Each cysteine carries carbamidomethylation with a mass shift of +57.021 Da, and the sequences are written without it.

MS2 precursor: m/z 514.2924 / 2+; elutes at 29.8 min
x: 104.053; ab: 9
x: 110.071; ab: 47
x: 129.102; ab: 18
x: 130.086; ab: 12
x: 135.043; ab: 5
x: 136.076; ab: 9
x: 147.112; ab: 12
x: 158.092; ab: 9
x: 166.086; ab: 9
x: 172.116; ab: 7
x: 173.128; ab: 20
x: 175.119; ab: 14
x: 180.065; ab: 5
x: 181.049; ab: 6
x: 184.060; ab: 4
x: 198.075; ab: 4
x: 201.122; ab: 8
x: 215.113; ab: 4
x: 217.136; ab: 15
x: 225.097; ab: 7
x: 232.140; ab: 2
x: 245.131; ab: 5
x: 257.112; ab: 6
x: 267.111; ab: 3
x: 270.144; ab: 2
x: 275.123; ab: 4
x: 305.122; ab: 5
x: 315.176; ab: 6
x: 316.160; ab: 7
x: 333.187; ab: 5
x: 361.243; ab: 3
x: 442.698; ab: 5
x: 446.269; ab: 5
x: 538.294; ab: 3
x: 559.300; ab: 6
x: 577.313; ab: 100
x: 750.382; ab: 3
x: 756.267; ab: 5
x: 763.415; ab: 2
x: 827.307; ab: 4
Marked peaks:
ion	m/z
y1 +K	147.112
y3 +TL	361.243
b2 +HS	225.097
b5 +TVI	538.294
y1-H2O	129.102
y1-NH3	130.086
b7-H2O	750.382
H immonium	110.071
Sequences that fit:
- HSTVIETLK, 99%
Monoisotopic mass: 1026.5710 Da | Precursor error: -0.7 ppm | Intensity explained: 26% | Bonds covered: 4 of 8 | Protein: Uncharacterized protein TP-0789 domain-containing protein (HMPREF9195_01901, A0AA87NQ09) | Position in protein: 230-238 | Measured neutral mass: 1026.570 Da | Order not fixed by the main ion series: H1-S2, T3-I5, T7-L8

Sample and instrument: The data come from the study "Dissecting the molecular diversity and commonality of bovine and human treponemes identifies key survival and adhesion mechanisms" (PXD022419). Sample details: material: cell pellet. enzyme=trypsin. The mass spectrometer used for acquisition was Q Exactive.